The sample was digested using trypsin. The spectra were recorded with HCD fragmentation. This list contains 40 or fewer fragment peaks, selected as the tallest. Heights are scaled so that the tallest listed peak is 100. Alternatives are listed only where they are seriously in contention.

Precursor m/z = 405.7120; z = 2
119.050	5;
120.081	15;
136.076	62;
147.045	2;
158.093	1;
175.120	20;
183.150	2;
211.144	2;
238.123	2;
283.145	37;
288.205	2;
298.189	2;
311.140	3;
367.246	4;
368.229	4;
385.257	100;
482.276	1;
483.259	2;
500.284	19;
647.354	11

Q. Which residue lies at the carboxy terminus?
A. The residue is arginine (R).

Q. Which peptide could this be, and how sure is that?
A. YFDPLR (99%)

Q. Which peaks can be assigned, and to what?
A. {"imm F": 120.081, "imm Y": 136.076, "y1-NH3": 158.093, "y1": 175.120, "int PL-CO": 183.150, "int PL": 211.144, "a2": 283.145, "y2": 288.205, "b2": 311.140, "y3-H2O": 367.246, "y3-NH3": 368.229, "y3": 385.257, "y4-H2O": 482.276, "y4-NH3": 483.259, "y4": 500.284, "y5": 647.354}

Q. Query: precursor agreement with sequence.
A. Theory gives m/z 405.7109; the error is then +2.8 ppm.

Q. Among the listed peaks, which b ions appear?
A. b2.

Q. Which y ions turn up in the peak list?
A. y1, y2, y3, y4 and y5.

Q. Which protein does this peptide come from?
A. Potassium voltage-gated channel subfamily A member 1 (KCNA1, Q09470), residues 72 to 77 (shared; other genes: 4).